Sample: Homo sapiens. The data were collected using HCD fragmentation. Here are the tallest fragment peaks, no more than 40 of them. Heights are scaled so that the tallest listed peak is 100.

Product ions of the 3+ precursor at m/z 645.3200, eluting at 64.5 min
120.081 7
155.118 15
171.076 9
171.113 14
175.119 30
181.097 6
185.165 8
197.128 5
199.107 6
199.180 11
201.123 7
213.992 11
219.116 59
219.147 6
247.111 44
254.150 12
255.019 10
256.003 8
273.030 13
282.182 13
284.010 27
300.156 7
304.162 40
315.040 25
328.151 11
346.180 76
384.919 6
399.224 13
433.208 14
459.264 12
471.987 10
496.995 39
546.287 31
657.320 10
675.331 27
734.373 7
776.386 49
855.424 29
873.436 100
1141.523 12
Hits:
1) M(+15.99)VVIADLSTDPTELEER: 0.99
Modifications: oxidation on M1 | Molecular formula: C81H136N20O32S | Precursor error: +1.6 ppm | Share of listed intensity explained: 71% | Backbone bonds with an ion: 10 of 16 | Source protein: Break repair meiotic recombinase recruitment factor 1 (BRME1, Q0VDD7) | Residues: 336-352 | Organism: Homo sapiens | Observed mass: 1932.938 Da
Annotated peaks:
120.081 7 ?
155.118 15 ?
171.076 9 ?
171.113 14 internal PT-28
175.119 30 y(1)
181.097 6 internal PT-18
185.165 8 ?
197.128 5 ?
199.107 6 internal PT
199.180 11 ?
201.123 7 internal LS
213.992 11 ?
219.116 59 a(2)
219.147 6 ?
247.111 44 b(2)
254.150 12 ?
255.019 10 ?
256.003 8 ?
273.030 13 ?
282.182 13 b(3)-64
284.010 27 ?
300.156 7 internal IAD
304.162 40 y(2)
315.040 25 ?
328.151 11 internal PTE
346.180 76 b(3)
384.919 6 ?
399.224 13 internal VIAD
433.208 14 y(3)
459.264 12 b(4)
471.987 10 ?
496.995 39 ?
546.287 31 y(4)
657.320 10 y(5)-18
675.331 27 y(5)
734.373 7 ?
776.386 49 y(6)
855.424 29 y(7)-18
873.436 100 y(7)
1141.523 12 ?